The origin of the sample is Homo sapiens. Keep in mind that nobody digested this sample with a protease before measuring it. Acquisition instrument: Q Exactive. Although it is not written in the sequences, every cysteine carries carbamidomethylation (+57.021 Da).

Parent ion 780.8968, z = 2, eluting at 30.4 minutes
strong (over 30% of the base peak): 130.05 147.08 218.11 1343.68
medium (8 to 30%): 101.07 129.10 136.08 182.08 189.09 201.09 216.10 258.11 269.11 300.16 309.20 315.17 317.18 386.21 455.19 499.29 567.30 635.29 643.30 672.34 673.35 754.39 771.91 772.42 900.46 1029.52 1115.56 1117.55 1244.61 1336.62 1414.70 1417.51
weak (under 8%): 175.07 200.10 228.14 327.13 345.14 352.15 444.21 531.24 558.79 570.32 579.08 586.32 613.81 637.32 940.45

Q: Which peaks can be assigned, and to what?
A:
- 147.08: y1
- 218.11: y2
- 317.18: y3
- 315.17: b3
- 386.21: b4
- 499.29: b5
- 586.32: b6
- 673.35: b7
- 772.42: b8
- 1029.52: b10
- 558.79: b11++
- 1244.61: b12
- 1343.68: b13
- 672.34: b13++
- 1414.70: b14
- 130.05: y1-NH3
- 200.10: y2-H2O
- 201.09: y2-NH3
- 300.16: y3-NH3
- 643.30: y6-H2O
- 613.81: b12-H2O++
- 175.07: int SS
- 216.10: int SQ
- 228.14: int VQ
- 258.11: int QE
- 327.13: int QES-H2O
- 345.14: int QES
- 444.21: int SVQE
- 101.07: imm. Q

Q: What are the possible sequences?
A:
* AKDALSSVQESQVAQ	near certain

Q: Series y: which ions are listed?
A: y1, y2 and y3.

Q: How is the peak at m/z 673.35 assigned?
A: For m/z 673.35, the assignment is b7: the first 7 residues (AKDALSS), charge 1+.

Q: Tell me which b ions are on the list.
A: b3, b4, b5, b6, b7, b8, b10, b11, b12, b13 and b14.